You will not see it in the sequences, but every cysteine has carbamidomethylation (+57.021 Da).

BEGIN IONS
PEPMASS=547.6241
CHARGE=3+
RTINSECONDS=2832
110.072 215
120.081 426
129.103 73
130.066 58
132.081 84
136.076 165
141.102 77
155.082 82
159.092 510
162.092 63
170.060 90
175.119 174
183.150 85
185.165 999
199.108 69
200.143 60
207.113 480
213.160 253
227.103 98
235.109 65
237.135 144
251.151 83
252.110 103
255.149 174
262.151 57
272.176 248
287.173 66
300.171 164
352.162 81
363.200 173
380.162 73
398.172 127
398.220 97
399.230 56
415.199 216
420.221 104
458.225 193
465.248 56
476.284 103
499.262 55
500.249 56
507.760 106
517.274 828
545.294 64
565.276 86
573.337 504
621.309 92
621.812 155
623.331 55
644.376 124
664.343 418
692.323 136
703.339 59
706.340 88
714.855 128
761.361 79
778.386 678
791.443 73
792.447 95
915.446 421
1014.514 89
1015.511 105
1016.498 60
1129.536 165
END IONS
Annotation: [(175.119, "y1 +R"), (262.151, "y2 +S"), (363.200, "y3 +T"), (420.221, "y4 +G"), (517.274, "y5 +P"), (664.343, "y6 +F"), (778.386, "y7 +N"), (915.446, "y8 +H"), (458.225, "y8++"), (1014.514, "y9 +V"), (507.760, "y9++"), (1129.536, "y10 +D"), (565.276, "y10++"), (621.812, "y11++ +L"), (714.855, "y12++ +W"), (213.160, "b2 +VL"), (499.262, "y5-H2O"), (500.249, "y5-NH3"), (761.361, "y7-NH3"), (706.340, "y12-NH3++"), (185.165, "a2"), (155.082, "PG internal"), (237.135, "VH internal"), (252.110, "HN internal"), (272.176, "LW-CO internal"), (300.171, "LW internal"), (352.162, "DVH internal"), (415.199, "WLD internal"), (465.248, "LDVH internal"), (110.072, "imm. H"), (120.081, "imm. F"), (159.092, "imm. W"), (1015.511, "y9 M+1")]
Peptide: VLWLDVHNFPGTSR
How sure: 99%
Chemical formula: C76H113N21O20
Mass error: +2.1 ppm
Intensity explained: 69%
Precursor neutral mass: 1639.850 Da
Order not shown by the fragments: V1-L2

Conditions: organism=Homo sapiens. The method of fragmentation was HCD.